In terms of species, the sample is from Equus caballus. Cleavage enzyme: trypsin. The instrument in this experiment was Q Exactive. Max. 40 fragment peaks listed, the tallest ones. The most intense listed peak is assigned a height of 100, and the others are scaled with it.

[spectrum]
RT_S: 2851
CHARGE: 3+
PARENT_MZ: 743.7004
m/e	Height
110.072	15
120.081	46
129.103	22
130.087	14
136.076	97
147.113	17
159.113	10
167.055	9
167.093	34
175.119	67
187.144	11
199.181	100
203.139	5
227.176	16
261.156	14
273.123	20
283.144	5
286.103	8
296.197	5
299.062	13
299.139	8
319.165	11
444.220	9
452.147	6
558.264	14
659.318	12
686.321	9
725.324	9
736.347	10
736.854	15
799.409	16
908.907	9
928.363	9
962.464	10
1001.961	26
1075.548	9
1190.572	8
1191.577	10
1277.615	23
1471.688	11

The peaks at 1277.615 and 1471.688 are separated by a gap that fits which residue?
A residue mass of 194.080, that of histidine (H) with carbamidomethylation, matches the observed gap of 194.073.

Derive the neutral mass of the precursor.
Computed: 2228.079 Da. Method: (m/z − 1.00728) × 3.

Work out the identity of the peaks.
175.119 (y1+ +R), 444.220 (y4+ +GPD), 558.264 (y5+ +N), 686.321 (y6+ +Q), 799.409 (y7+ +L), 962.464 (y8+ +Y), 1075.548 (y9+ +I), 1190.572 (y10+ +D), 1277.615 (y11+ +S), 1471.688 (y12+ +H[Carbamidomethyl]), 736.347 (y12++), 908.907 (y15++ +DTE), 1001.961 (y17++ +SV), 227.176 (b2+ +LI), 273.123 (y2-NH3+), 296.197 (b3-H2O+), 199.181 (a2+), 110.072 (Imm-H), 136.076 (Imm-Y), 736.854 (y12++ M+1), 1191.577 (y10+ M+1)

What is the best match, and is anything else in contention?
LISVDTEH[Carbamidomethyl]SDIYLQNGPDR
Estimated probability: 90%
Lower-ranked matches: nothing close

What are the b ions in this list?
b2.

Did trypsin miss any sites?
No, none.

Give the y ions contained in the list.
y1, y4, y5, y6, y7, y8, y9, y10, y11, y12, y15 and y17.